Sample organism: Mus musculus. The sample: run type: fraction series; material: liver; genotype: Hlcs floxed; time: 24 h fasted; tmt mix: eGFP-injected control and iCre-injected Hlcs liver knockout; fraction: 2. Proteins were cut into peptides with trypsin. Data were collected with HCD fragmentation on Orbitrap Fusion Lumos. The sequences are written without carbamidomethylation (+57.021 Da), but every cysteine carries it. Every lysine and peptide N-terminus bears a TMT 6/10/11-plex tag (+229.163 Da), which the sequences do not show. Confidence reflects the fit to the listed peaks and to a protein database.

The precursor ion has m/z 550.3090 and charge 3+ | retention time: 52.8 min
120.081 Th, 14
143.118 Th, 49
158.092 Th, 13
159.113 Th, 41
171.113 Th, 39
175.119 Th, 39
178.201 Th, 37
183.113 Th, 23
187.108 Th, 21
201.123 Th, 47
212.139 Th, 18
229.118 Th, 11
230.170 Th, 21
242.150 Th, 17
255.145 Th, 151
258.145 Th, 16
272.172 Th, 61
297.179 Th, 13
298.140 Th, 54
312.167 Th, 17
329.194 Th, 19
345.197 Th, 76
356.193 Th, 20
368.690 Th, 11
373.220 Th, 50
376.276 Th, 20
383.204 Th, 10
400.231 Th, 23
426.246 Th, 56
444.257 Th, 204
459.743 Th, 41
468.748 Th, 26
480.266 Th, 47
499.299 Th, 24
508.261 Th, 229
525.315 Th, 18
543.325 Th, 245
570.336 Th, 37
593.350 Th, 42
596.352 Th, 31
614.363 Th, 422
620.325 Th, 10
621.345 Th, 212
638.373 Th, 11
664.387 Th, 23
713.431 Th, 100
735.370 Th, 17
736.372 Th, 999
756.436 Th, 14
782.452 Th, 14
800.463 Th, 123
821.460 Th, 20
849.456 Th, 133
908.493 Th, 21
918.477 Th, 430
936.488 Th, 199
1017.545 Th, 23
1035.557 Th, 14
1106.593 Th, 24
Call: DYIDISVAVATPR
Posterior probability: 0.99
Mods: only the fixed ones
Monoisotopic mass: 1647.9035 Da
Precursor mass error: +1.0 ppm
Bond coverage: 12 of 12
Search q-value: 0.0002
Neutral mass: 1647.905 Da
Order not shown by the fragments: none
Fragment matches: 175.119 [y1 +R], 272.172 [y2 +P], 373.220 [y3 +T], 444.257 [y4 +A], 543.325 [y5 +V], 614.363 [y6 +A], 713.431 [y7 +V], 800.463 [y8 +S], 345.197 [b1 +D], 508.261 [b2 +Y], 621.345 [b3 +I], 736.372 [b4 +D], 849.456 [b5 +I], 936.488 [b6 +S], 1035.557 [b7 +V], 1106.593 [b8 +A], 158.092 [y1-NH3], 255.145 [y2-NH3], 356.193 [y3-NH3], 426.246 [y4-H2O], 525.315 [y5-H2O], 596.352 [y6-H2O], 782.452 [y8-H2O], 918.477 [b6-H2O], 1017.545 [b7-H2O], 480.266 [a2], 593.350 [a3], 821.460 [a5], 908.493 [a6], 143.118 [int. VA-CO], 159.113 [int. SV-CO], 171.113 [int. VA], 183.113 [int. IS-H2O], 187.108 [int. SV], 201.123 [int. IS], 229.118 [int. ID], 242.150 [int. AVA], 258.145 [int. SVA], 230.170 [whole tag]